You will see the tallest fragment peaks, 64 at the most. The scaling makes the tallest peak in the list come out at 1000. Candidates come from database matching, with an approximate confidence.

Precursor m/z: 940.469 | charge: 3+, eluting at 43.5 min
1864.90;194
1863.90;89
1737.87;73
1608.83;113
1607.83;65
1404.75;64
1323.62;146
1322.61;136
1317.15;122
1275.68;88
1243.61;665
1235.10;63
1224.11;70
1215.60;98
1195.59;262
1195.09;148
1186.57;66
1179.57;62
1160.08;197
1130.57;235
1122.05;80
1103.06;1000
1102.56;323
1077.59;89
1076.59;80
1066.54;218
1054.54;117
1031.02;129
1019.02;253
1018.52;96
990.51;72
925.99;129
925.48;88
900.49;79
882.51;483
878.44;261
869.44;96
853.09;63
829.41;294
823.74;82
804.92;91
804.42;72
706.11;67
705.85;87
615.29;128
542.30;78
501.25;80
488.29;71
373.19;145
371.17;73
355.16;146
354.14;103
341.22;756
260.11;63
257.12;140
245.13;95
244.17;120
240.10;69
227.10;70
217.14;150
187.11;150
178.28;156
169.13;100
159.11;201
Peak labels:
| m/z | ion |
|---|---|
| 900.49 | y7 |
| 1031.02 | y16^2+ |
| 1066.54 | y17^2+ |
| 1130.57 | y18^2+ |
| 1195.09 | y19^2+ |
| 1243.61 | y20^2+ |
| 829.41 | y20^3+ |
| 1317.15 | y21^2+ |
| 878.44 | y21^3+ |
| 187.11 | b2 |
| 1122.05 | y18-NH3^2+ |
| 1186.57 | y19-NH3^2+ |
| 1235.10 | y20-NH3^2+ |
| 159.11 | a2 |
| 355.16 | PEQ internal |
| 1195.59 | y19^2+ 13C |
Sequence: SVFPEQANNNEWARYLYYTGRIK (confidence 90%)
Formula: C129H187N35O37; Theoretical neutral mass: 2818.3827 Da; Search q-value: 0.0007; Neutral mass: 2818.385 Da
Probably co-isolated: LMQQNPAGELEGFQAQGHPPSLFPPK (3+), giving y2 244.17, b2 245.13, y3 341.22, b3 373.19, y4 488.29, b4 501.25, b5 615.29, y8 882.51, y10 1076.59, y12 1275.68, y15 1607.83

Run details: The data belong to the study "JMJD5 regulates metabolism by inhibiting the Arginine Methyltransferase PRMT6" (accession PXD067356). Species in the dataset: Homo sapiens and Mus musculus. The study asks how the dioxygenase JMJD5 acts on its targets and identifies arginine hydroxylation of ISY1, which then inhibits PRMT6. These runs analyse ISY1 in the presence of wild-type or catalytically dead JMJD5, in triplicate, presumably to detect the JMJD5-dependent hydroxylation. Experimental condition: genotype: JMJD5 wild type. The digesting enzyme was trypsin. Fragmentation by HCD; spectra measured on Orbitrap Fusion Lumos.